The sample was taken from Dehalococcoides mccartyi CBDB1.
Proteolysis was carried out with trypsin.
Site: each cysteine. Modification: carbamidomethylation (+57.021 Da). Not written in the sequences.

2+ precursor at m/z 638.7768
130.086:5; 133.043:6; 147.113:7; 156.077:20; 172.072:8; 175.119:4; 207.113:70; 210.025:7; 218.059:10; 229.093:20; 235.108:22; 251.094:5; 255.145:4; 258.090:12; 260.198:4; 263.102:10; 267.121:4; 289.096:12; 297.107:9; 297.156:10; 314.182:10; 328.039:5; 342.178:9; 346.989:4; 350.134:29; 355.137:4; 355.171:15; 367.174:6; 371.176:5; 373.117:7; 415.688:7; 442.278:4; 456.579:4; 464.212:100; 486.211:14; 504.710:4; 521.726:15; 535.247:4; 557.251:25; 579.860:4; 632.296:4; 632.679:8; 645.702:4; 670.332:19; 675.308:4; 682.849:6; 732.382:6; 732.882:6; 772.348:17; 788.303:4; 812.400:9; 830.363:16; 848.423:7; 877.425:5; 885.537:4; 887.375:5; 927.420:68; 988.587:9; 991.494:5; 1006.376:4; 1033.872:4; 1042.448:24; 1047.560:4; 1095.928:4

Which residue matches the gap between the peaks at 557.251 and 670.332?
With a residue mass of 113.084, leucine or isoleucine (L/I) matches the gap of 113.081.

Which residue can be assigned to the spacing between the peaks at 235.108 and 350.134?
The difference is 115.026, which corresponds to aspartate (D), residue mass 115.027.

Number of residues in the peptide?
It contains 11 residues.

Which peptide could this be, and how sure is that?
{"SFDPCLACAVH": 0.99}

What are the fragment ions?
133.043	immonium C(cam)
156.077	y1
207.113	a2
235.108	b2
255.145	y2
258.090	int(PC)
263.102	int(FD)
350.134	b3
371.176	int(PCL)
373.117	int(DPC)
415.688	y7²⁺
464.212	y8²⁺
486.211	y4
521.726	y9²⁺
557.251	y5
670.332	y6
830.363	y7
927.420	y8
1042.448	y9

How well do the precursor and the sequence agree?
The computed m/z is 638.7761; the error is therefore +1.1 ppm.